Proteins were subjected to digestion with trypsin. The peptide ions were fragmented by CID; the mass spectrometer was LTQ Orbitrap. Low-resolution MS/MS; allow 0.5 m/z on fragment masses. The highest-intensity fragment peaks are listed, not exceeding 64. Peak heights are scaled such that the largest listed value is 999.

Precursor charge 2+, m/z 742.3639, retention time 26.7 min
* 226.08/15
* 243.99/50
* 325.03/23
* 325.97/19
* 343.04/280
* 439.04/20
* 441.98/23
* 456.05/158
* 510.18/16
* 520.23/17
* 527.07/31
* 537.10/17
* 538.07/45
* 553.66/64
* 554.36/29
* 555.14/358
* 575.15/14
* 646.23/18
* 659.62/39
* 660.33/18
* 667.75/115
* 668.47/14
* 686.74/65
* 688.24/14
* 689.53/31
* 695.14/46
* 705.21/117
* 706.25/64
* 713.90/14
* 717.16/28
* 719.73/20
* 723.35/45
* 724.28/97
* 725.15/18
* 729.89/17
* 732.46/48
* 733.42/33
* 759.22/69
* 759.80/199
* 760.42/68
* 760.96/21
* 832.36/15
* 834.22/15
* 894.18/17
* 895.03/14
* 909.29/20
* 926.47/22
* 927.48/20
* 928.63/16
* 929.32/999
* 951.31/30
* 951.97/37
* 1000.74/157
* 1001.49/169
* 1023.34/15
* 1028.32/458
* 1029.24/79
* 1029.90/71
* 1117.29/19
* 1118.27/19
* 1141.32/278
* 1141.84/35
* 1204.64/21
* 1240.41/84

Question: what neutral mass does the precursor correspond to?
That works out to 1482.713 Da: (m/z − 1.00728) × 2.

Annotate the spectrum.
243.99: b2; 325.03: b3-18; 343.04: b3; 439.04: b4-17; 456.05: b4; 527.07: a5; 538.07: b5-17; 555.14: b5; 575.15: y5; 717.16: y7; 909.29: b9; 929.32: y9; 1028.32: y10; 1029.24: y10 isotope; 1141.32: y11; 1240.41: y12

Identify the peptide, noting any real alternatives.
1. NEVIVPDAAHGTNF [0.99]